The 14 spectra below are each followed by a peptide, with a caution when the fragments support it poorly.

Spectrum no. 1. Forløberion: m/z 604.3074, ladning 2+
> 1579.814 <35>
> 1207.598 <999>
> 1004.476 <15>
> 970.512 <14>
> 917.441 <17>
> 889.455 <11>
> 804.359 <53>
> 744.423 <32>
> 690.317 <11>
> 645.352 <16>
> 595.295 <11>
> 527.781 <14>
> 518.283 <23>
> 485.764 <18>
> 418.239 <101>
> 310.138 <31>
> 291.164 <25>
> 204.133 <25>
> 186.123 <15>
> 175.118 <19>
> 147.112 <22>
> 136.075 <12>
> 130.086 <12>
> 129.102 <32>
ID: D(cam)RFDVNISGK
Reliability: 0.15
Competing matches: DRFD(cam)VNISGK (0.15); (cam)-DRFDVNISGK (0.05)
Positional isomers that this scan does not fully resolve.
Peak annotations, assuming the first: p+ at 1207.598, b6+ at 804.359, y1-H2O+ at 129.102, y2+ at 204.133, y3+ at 291.164, y9++ at 518.283, y1+ at 147.112, b7+ at 917.441, y2-H2O+ at 186.123, b8+ at 1004.476, y1-NH3+ at 130.086, p-H2O++ at 595.295, b5+ at 690.317

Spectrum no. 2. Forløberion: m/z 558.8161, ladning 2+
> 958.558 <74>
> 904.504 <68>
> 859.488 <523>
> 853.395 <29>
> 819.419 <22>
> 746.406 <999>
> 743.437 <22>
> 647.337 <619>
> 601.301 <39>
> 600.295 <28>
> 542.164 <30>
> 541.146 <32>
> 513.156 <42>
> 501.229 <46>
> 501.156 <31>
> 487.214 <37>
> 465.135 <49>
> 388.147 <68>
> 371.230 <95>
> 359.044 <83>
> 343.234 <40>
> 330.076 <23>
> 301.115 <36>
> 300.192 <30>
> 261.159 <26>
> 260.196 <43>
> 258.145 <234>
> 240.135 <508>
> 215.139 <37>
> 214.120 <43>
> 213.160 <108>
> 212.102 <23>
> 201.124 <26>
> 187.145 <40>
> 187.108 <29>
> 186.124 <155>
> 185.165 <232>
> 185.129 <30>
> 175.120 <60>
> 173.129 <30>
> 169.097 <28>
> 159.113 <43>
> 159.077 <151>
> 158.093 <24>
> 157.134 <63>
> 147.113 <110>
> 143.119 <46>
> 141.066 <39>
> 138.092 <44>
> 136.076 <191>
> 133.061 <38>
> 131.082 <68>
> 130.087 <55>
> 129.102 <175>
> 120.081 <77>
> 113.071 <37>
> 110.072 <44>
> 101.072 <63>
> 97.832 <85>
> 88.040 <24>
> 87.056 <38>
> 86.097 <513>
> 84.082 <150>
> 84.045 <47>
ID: ASVIVSD(cam)QLK
Reliability: 0.70
Competing matches: none close
Peak annotations: y6+ at 746.406, y5+ at 647.337, y7+ at 859.488, immonium L/I at 86.097, b3-H2O+ at 240.135, b3+ at 258.145, VI-CO internal at 185.165, y1-H2O+ at 129.102, b2+ at 159.077, immonium K-NH3 at 84.082, y1+ at 147.113, VI internal at 213.160, b4+ at 371.230, y8+ at 958.558, SD(cam)Q internal at 388.147, a2+ at 131.082, immonium Q at 101.072, y1-NH3+ at 130.087, immonium Q-NH3 at 84.045, SD(cam)QL internal at 501.229, y2+ at 260.196, SV-CO internal at 159.113, a4+ at 343.234, b2-H2O+ at 141.066, VSD(cam)Q internal at 487.214, D(cam)Q internal at 301.115, SVI internal at 300.192, SV internal at 187.108, SV-H2O internal at 169.097

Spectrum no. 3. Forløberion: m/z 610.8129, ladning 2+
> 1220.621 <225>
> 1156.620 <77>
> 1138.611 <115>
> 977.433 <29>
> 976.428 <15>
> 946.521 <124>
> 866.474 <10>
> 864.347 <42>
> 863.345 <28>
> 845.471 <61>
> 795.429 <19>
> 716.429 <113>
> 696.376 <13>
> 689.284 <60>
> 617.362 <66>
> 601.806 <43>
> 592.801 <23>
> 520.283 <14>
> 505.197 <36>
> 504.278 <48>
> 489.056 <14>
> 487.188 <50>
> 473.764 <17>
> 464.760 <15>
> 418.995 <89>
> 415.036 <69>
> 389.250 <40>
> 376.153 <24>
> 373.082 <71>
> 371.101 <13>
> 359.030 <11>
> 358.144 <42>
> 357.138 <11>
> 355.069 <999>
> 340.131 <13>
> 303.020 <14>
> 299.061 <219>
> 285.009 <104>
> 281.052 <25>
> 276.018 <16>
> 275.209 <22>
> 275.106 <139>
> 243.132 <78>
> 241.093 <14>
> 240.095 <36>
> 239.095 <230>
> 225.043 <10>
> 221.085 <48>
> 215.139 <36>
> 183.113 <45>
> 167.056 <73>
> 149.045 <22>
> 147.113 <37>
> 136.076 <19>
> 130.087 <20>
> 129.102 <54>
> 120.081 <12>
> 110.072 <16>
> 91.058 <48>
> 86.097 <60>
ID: (fo)-VM(ox)TEVLDNKK
Reliability: 0.85
Competing matches: none close
Peak annotations: p+ at 1220.621, b2+ at 275.106, y8+ at 946.521, y6+ at 716.429, y5+ at 617.362, y7+ at 845.471, immonium L/I at 86.097, y1-H2O+ at 129.102, b4-H2O+ at 487.188, y4+ at 504.278, p-H2O++ at 601.806, b3-H2O+ at 358.144, y3+ at 389.250, y1+ at 147.113, b4+ at 505.197, b3+ at 376.153, y2+ at 275.209, y1-NH3+ at 130.087, y8++ at 473.764, y8-H2O++ at 464.760

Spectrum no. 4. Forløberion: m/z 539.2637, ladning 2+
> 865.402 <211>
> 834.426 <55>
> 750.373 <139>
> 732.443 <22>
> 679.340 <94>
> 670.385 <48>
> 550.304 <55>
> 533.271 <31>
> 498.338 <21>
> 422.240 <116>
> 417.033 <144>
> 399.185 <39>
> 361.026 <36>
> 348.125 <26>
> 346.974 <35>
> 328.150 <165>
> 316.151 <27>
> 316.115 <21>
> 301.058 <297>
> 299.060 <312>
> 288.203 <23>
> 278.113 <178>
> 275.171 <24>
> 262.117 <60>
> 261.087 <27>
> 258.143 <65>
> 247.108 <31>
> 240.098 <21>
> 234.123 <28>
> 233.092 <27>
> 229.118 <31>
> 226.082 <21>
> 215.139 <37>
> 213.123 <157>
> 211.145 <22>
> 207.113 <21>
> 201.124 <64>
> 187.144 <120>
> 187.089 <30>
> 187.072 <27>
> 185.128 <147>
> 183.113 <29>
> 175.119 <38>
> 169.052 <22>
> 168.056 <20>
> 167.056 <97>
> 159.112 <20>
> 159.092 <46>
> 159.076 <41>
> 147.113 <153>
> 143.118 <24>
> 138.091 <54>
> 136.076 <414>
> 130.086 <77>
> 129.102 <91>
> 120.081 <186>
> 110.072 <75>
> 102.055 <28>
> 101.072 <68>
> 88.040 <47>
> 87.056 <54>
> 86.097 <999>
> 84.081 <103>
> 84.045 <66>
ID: (fo)-AIDAEQFQK
Reliability: 0.85
Competing matches: none close
Peak annotations: immonium L/I at 86.097, y7+ at 865.402, immonium F at 120.081, b3+ at 328.150, b2+ at 213.123, y1+ at 147.113, a2+ at 185.128, y6+ at 750.373, y3+ at 422.240, immonium K-NH3 at 84.081, y5+ at 679.340, y1-H2O+ at 129.102, y1-NH3+ at 130.086, immonium Q at 101.072, immonium E-H2O at 84.045, y2-NH3+ at 258.143, ID-CO internal at 201.124, immonium D at 88.040, DA-CO internal at 159.076, b4+ at 399.185, y4-NH3+ at 533.271, ID internal at 229.118, immonium E at 102.055, DA internal at 187.072, y2+ at 275.171, DAE internal at 316.115

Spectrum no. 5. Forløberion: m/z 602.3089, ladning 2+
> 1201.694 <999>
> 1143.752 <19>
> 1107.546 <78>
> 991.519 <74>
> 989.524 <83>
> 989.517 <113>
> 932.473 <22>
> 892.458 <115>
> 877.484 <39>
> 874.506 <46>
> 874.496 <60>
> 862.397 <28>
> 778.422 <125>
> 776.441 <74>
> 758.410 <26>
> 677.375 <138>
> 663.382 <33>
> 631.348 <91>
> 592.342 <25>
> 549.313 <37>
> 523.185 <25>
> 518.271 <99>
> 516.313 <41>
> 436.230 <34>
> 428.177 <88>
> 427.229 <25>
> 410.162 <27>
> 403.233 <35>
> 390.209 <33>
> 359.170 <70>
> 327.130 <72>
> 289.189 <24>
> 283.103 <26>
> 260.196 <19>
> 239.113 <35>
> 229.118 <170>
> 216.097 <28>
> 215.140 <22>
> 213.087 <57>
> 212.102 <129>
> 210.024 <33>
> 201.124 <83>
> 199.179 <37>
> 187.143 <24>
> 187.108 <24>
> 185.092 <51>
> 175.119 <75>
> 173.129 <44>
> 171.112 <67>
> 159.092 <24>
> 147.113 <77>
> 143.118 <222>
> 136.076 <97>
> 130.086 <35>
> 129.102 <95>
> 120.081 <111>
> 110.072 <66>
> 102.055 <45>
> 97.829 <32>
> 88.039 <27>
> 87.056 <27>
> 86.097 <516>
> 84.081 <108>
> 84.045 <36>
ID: PDNTVQIFNR
Reliability: 0.95
Competing matches: none close
Peak annotations: immonium L/I at 86.097, y5+ at 677.375, immonium F at 120.081, b4+ at 428.177, y1+ at 175.119, y6+ at 776.441, b3+ at 327.130, b2+ at 213.087, a2+ at 185.092, y7+ at 877.484, y4+ at 549.313, immonium Q-NH3 at 84.045, y3+ at 436.230, immonium N at 87.056, immonium D at 88.039

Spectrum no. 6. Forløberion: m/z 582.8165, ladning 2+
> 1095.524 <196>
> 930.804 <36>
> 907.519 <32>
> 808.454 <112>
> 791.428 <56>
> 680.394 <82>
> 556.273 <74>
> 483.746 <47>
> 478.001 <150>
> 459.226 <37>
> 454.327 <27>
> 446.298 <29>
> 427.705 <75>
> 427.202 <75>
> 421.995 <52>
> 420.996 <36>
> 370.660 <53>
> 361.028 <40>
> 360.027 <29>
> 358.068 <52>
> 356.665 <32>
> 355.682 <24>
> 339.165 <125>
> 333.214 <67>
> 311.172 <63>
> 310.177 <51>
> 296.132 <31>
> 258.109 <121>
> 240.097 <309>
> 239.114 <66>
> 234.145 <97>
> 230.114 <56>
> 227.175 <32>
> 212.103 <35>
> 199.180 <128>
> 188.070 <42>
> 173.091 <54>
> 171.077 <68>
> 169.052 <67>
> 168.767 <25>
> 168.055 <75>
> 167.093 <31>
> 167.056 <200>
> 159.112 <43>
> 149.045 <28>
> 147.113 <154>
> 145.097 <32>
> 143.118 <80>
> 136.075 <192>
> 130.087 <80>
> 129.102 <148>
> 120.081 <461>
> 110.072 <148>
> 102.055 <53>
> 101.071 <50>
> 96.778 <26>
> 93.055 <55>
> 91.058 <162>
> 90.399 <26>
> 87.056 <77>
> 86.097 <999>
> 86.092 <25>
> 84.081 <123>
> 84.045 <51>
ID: (fo)-AASVQAYLVSK
Reliability: 0.85
Competing matches: none close
Peak annotations: immonium L/I at 86.097, b3-H2O+ at 240.097, immonium Y at 136.075, y1+ at 147.113, y1-H2O+ at 129.102, b4-H2O+ at 339.165, immonium K-NH3 at 84.081, b3+ at 258.109, y7+ at 808.454, y2+ at 234.145, y6+ at 680.394, y1-NH3+ at 130.087, b6+ at 556.273, b2+ at 171.077, y3+ at 333.214, a3+ at 230.114, y7-NH3+ at 791.428, immonium Q-NH3 at 84.045, immonium Q at 101.071, y8+ at 907.519, y4+ at 446.298

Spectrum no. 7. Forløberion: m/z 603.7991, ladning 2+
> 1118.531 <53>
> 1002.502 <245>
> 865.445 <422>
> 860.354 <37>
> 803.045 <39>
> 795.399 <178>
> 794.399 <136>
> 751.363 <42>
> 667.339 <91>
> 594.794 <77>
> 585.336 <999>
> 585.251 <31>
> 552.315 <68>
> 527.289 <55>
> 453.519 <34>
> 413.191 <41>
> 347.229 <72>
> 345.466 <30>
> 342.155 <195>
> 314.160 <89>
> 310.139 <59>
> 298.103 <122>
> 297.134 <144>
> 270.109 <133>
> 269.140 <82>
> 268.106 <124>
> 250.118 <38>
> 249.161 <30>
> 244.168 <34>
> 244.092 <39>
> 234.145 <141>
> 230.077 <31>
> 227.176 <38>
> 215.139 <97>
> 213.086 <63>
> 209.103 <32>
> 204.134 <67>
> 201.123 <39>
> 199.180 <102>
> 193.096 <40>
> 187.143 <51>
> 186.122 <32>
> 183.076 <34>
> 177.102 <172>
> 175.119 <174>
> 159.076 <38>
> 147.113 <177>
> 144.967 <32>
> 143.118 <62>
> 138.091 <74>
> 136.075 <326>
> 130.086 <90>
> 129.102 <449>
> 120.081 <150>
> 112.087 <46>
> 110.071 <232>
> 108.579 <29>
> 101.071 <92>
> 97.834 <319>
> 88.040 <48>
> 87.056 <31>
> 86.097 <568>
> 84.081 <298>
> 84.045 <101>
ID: (cam)-FHAGFAGDLSK
Reliability: 0.85
Competing matches: FH(cam)AGFAGDLSK (0.05)
Positional isomers that this scan does not fully resolve.
Peak annotations, assuming the first: immonium L/I at 86.097, y1-H2O+ at 129.102, y9+ at 865.445, immonium K-NH3 at 84.081, y10+ at 1002.502, immonium H at 110.071, b2+ at 342.155, y1+ at 147.113, a1+ at 177.102, immonium F at 120.081, y2+ at 234.145, y8+ at 794.399, y1-NH3+ at 130.086, a2+ at 314.160, p-H2O++ at 594.794, y3+ at 347.229, immonium D at 88.040, b3+ at 413.191, AGD internal at 244.092, b8+ at 860.354

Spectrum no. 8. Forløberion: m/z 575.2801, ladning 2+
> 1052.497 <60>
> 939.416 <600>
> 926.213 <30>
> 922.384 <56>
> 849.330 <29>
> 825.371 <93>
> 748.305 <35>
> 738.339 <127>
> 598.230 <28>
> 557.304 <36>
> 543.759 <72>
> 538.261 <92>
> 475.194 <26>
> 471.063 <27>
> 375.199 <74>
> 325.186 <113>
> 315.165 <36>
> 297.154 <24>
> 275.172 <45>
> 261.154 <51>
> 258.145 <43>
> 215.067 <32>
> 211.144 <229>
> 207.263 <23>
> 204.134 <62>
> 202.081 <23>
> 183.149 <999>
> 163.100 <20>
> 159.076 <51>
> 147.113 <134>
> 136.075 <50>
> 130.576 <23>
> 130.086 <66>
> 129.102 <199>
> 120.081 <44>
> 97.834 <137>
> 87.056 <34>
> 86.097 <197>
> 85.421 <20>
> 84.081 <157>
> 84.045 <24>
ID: PINSAEYNNK
Reliability: 0.99
Competing matches: none close
Peak annotations: a2+ at 183.149, y8+ at 939.416, b2+ at 211.144, y1-H2O+ at 129.102, immonium L/I at 86.097, immonium K-NH3 at 84.081, y1+ at 147.113, y6+ at 738.339, b3+ at 325.186, y7+ at 825.371, y4+ at 538.261, y3+ at 375.199, y1-NH3+ at 130.086, y9+ at 1052.497, y8-NH3+ at 922.384, y2+ at 261.154, SA internal at 159.076, immonium Y at 136.075, INS internal at 315.165, immonium N at 87.056, immonium E-H2O at 84.045, INS-H2O internal at 297.154, NS internal at 202.081

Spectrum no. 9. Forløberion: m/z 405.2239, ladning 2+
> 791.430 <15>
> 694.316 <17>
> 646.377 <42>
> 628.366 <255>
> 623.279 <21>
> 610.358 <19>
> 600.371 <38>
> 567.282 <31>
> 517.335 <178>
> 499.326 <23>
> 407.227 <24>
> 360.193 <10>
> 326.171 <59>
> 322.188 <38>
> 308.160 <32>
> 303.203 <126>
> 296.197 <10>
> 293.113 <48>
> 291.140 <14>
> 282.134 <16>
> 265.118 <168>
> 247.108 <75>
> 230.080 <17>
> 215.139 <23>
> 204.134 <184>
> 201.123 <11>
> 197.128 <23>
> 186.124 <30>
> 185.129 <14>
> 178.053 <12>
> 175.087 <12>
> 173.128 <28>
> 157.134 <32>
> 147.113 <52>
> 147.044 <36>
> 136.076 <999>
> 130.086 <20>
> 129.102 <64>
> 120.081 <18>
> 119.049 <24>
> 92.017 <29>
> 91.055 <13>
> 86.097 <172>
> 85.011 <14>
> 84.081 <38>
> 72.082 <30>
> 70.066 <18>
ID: YT(fo)LTVGK
Reliability: 0.75
Competing matches: YTLT(fo)VGK (0.10); (fo)-YTLTVGK (0.05)
Positional isomers that this scan does not fully resolve.
Peak annotations, assuming the first: immonium Y at 136.076, y6-H2O+ at 628.366, y2+ at 204.134, y5+ at 517.335, immonium L/I at 86.097, a2+ at 265.118, y3+ at 303.203, y1-H2O+ at 129.102, y1+ at 147.113, b2+ at 293.113, y6+ at 646.377, immonium K-NH3 at 84.081, y2-H2O+ at 186.124, immonium V at 72.082, TV-CO internal at 173.128, LT-H2O internal at 197.128, y5-H2O+ at 499.326, LT internal at 215.139, y1-NH3+ at 130.086, TV internal at 201.123

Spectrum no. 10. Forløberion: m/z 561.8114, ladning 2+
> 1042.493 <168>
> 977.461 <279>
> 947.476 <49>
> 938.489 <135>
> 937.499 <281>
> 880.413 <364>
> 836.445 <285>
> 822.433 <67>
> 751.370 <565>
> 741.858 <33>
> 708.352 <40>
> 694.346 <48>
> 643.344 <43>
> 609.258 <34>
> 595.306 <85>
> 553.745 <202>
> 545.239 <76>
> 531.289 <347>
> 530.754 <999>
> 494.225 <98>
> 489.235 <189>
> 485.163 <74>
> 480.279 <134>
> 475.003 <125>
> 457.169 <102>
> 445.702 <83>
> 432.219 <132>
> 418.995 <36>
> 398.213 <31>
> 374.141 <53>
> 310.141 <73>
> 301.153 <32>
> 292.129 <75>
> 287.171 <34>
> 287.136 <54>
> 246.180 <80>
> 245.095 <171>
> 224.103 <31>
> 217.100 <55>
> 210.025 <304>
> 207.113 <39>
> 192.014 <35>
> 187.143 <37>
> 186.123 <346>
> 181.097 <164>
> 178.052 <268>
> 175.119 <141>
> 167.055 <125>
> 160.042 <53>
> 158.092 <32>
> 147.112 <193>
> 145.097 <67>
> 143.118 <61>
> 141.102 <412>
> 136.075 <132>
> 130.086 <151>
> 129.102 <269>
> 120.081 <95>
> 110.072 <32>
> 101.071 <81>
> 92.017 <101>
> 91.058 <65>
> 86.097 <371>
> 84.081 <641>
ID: K(cam)TLQDFSVK
Reliability: 0.60
Competing matches: (cam)-KTLQDFSVK (0.25)
Positional isomers that this scan does not fully resolve.
Peak annotations, assuming the first: immonium K-NH3 at 84.081, immonium L/I at 86.097, y7+ at 836.445, y8+ at 937.499, y1-H2O+ at 129.102, y1+ at 147.112, y1-NH3+ at 130.086, y4+ at 480.279, immonium F at 120.081, y5+ at 595.306, immonium Q at 101.071, y2+ at 246.180, b5+ at 643.344, b2+ at 287.171

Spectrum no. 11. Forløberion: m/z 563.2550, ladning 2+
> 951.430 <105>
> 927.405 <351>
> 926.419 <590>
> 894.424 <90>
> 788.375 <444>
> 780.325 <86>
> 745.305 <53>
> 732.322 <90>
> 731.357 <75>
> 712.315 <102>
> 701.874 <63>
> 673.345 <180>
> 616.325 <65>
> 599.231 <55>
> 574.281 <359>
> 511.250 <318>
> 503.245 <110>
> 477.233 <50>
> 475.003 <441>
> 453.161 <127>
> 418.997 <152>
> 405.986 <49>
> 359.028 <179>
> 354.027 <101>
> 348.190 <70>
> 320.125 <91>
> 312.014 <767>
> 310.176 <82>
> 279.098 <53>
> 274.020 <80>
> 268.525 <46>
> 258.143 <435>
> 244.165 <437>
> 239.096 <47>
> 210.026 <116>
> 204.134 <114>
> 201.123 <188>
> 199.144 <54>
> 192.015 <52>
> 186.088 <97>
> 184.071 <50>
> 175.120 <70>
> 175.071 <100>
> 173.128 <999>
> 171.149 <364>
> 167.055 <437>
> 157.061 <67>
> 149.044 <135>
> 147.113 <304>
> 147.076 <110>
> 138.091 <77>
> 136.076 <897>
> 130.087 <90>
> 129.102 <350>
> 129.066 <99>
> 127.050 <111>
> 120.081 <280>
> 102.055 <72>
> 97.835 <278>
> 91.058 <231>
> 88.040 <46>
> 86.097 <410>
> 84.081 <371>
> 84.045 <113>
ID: SSYDVASD(cam)PK
Reliability: 0.75
Competing matches: none close
Peak annotations: immonium Y at 136.076, y7+ at 788.375, y2+ at 244.165, VAS internal at 258.143, immonium K-NH3 at 84.081, y5+ at 574.281, y1-H2O+ at 129.102, y1+ at 147.113, y6+ at 673.345, b4+ at 453.161, a2+ at 147.076, y4+ at 503.245, y8+ at 951.430, b2+ at 175.071, b3-H2O+ at 320.125, y1-NH3+ at 130.087, b2-H2O+ at 157.061, immonium D at 88.040

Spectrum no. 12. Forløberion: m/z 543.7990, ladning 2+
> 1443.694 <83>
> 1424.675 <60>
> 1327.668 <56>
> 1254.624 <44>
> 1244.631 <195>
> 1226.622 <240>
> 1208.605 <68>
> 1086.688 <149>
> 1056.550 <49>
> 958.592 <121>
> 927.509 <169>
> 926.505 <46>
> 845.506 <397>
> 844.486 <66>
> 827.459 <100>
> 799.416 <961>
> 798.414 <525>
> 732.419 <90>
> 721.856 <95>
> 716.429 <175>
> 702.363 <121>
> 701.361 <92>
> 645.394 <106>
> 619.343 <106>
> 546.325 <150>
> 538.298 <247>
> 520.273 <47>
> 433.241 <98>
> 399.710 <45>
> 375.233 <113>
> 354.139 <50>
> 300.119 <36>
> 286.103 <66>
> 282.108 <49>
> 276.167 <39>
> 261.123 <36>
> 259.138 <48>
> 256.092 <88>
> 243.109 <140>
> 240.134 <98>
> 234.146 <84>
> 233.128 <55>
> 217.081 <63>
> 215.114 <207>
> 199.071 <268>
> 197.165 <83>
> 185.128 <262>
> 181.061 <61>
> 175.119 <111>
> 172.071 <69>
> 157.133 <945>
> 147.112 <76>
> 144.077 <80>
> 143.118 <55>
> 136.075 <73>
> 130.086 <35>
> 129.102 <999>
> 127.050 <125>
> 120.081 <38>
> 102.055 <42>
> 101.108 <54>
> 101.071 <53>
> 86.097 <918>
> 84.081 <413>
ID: (cam)-NAQAVLAQSK
Reliability: 0.70
Competing matches: none close
Peak annotations: y1-H2O+ at 129.102, immonium L/I at 86.097, immonium K-NH3 at 84.081, a2+ at 215.114, y7+ at 716.429, y5+ at 546.325, b2+ at 243.109, y6+ at 645.394, y8-NH3+ at 827.459, y4+ at 433.241, y2+ at 234.146, a1+ at 144.077, y1+ at 147.112, b1+ at 172.071, y8+ at 844.486, immonium K at 101.108, immonium Q at 101.071, b3-NH3+ at 354.139, y1-NH3+ at 130.086

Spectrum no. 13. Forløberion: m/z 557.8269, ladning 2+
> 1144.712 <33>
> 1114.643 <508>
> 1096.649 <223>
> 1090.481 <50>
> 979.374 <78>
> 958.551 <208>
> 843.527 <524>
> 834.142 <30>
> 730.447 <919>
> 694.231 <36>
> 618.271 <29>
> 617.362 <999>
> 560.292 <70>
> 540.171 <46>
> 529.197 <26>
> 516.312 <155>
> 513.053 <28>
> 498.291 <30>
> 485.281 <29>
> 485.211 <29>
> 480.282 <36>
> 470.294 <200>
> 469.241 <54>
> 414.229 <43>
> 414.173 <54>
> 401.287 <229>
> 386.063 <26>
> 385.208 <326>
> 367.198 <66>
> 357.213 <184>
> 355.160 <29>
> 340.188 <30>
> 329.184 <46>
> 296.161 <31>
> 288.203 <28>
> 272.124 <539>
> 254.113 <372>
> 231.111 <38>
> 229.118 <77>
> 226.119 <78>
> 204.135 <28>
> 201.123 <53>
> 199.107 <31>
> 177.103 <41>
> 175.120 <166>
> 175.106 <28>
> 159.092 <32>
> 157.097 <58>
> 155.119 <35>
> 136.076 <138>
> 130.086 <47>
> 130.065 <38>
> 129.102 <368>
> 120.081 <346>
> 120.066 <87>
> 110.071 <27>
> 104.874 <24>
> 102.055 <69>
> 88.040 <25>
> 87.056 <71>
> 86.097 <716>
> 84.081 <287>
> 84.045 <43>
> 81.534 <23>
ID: (fo)-KDLLTDILR
Reliability: 0.50
Competing matches: K(fo)DLLTDILR (0.35)
Positional isomers that this scan does not fully resolve.
Peak annotations, assuming the first: y5+ at 617.362, y6+ at 730.447, immonium L/I at 86.097, b2+ at 272.124, y7+ at 843.527, p+ at 1114.643, b2-H2O+ at 254.113, a1+ at 129.102, b3+ at 385.208, immonium K-NH3 at 84.081, y3+ at 401.287, y8+ at 958.551, a4+ at 470.294, a3+ at 357.213, y1+ at 175.120, y4+ at 516.312, DL internal at 229.118, b3-H2O+ at 367.198, b1+ at 157.097, DL-CO internal at 201.123, b7++ at 414.229, b4-H2O+ at 480.282, b4+ at 498.291, y2+ at 288.203, immonium D at 88.040

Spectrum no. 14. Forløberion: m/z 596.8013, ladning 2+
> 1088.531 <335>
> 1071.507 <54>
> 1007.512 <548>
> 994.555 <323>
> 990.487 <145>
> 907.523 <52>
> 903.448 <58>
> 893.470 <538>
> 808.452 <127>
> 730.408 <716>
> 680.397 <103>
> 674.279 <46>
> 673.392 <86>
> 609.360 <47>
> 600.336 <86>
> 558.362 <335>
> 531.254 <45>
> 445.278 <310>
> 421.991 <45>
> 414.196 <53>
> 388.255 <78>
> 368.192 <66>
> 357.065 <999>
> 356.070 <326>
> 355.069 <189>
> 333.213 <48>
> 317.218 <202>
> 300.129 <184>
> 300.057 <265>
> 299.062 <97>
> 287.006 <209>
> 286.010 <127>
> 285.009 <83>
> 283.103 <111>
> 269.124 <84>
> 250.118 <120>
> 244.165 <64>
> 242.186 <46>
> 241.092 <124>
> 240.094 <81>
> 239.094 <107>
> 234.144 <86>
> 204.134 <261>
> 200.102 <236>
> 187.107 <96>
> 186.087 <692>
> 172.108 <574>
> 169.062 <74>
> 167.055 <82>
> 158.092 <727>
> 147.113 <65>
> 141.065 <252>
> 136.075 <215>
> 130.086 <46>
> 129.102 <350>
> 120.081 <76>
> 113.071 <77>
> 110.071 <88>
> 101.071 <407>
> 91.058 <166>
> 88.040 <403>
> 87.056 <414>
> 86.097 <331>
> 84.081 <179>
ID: not identified

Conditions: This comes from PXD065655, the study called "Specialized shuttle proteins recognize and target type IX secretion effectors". The sample originates from Flavobacterium johnsoniae. The protein sample was treated with trypsin for digestion. The experiment used Q Exactive Plus as its mass spectrometer. Charge deconvolution was applied to those fragments whose charge was readable.